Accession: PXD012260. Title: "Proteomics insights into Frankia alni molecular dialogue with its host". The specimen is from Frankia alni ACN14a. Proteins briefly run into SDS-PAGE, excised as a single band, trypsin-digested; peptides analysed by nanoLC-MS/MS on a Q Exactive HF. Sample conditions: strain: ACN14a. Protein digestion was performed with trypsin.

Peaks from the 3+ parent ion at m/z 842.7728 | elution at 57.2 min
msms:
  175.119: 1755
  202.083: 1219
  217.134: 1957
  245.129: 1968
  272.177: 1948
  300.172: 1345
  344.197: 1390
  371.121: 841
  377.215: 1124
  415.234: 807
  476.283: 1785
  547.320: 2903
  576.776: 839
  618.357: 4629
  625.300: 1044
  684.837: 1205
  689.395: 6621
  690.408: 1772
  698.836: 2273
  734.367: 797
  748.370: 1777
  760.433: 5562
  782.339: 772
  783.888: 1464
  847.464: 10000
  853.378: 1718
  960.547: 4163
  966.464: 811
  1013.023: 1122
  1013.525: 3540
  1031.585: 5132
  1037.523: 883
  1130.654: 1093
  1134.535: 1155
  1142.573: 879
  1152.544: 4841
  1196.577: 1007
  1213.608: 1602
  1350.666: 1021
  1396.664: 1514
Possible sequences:
- WLASGGHQSLDPFVALSAAAAVTTR | confident, 99%
Modified residues: none; Molecular formula: C113H176N32O34; Monoisotopic mass: 2525.3027 Da; Intensity explained: 79%; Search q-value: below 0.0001; Protein match: Alkanesulfonate monooxygenase (FMNH2-dependent aliphatic sulfonate monooxygenase 1) (FRAAL3305, Q0RKK9); Position in protein: 56-80; Organism: Frankia alni; Residues whose order the peaks leave open: W1-L2, A3-L10
Ion assignments:
- y9, 847.464
- y7, 689.395
- y8, 760.433
- y11, 1031.585
- b11, 1152.544
- y6, 618.357
- y10, 960.547
- y5, 547.320
- b13^2+, 698.836
- int. PF, 245.129
- int. PF-28, 217.134
- a2, 272.177
- y4, 476.283
- b14^2+, 748.370
- y1, 175.119
- b13, 1396.664
- b15^2+, 783.888
- int. PFV, 344.197
- b2, 300.172
- b11-18, 1134.535
- y3, 377.215
- y12, 1130.654
- b12^2+, 625.300
- b10, 1037.523
- b11^2+, 576.776
- y9-18^2+, 415.234
Likely co-fragmented peptide: SNEGIYAVIDLHAEPDVVAELDR (3+, m/z 842.42): b2 202.083, y9 1013.525, y10 1142.573, y11 1213.608, y12 1350.666